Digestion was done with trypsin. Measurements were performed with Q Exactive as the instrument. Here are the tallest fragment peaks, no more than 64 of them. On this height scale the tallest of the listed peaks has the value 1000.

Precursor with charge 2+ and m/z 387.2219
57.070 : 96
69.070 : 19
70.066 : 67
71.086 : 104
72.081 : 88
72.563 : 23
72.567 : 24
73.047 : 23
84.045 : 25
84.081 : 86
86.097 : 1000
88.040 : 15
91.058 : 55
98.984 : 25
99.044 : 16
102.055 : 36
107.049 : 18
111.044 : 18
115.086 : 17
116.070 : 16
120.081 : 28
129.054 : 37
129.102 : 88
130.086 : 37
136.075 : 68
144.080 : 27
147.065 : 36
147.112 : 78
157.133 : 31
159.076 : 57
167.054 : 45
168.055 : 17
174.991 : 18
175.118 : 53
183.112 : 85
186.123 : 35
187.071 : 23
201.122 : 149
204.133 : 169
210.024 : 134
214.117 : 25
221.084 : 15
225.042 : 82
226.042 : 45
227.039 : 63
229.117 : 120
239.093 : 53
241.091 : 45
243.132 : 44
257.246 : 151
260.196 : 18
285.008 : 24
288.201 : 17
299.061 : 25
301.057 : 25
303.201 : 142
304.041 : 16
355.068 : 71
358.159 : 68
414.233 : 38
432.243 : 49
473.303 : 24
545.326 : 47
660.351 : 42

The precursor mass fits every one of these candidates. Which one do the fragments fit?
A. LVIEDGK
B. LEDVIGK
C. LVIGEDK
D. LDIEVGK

Answer: D, LDIEVGK.

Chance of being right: 99%
Explained peaks: {"immonium V": 72.081, "immonium E-H2O": 84.045, "immonium K-NH3": 84.081, "immonium L/I": 86.097, "immonium D": 88.040, "immonium E": 102.055, "y1-H2O+": 129.102, "y1-NH3+": 130.086, "y1+": 147.112, "y2-H2O+": 186.123, "a2+": 201.122, "y2+": 204.133, "b2+": 229.117, "IE internal": 243.132, "y3+": 303.201, "DIE internal": 358.159, "y4-H2O+": 414.233, "y4+": 432.243, "y5+": 545.326, "y6+": 660.351}